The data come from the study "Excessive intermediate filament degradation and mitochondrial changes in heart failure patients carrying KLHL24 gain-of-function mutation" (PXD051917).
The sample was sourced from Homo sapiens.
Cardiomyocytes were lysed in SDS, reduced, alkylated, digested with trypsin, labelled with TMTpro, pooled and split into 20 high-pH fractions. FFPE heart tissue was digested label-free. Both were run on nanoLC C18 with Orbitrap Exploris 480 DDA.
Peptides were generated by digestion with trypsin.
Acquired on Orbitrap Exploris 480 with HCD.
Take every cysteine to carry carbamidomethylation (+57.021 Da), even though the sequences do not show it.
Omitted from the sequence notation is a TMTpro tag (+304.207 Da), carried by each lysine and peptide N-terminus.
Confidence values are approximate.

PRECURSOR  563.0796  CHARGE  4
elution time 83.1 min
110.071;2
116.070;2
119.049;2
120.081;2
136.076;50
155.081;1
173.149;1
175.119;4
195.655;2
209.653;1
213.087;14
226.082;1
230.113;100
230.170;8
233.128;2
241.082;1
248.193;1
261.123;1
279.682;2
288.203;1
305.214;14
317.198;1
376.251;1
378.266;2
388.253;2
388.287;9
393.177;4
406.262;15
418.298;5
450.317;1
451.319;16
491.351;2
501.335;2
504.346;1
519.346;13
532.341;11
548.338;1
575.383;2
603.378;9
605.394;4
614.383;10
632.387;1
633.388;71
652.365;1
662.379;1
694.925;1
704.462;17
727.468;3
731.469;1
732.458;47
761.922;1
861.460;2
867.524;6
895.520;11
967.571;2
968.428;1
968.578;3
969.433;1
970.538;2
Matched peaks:
- 451.319: y1
- 614.383: y2
- 727.468: y3
- 694.925: y6^2
- 418.298: b1
- 532.341: b2
- 603.378: b3
- 861.460: b5
- 761.922: b8^2
- 504.346: a2
- 575.383: a3
- 662.379: int(NDK)
- 136.076: Y immonium
- 305.214: whole tag
Likeliest peptide: LNAEENDKLYK
Match confidence: 99%
Could also be: n/a
Mods: only the fixed ones; Calculated mass: 2248.2885 Da; Precursor error: +0.4 ppm; Explained intensity: 25%; Bonds covered: 7 of 10; Organism: Homo sapiens; Precursor neutral mass: 2248.289 Da; Order taken from the database: N6-K8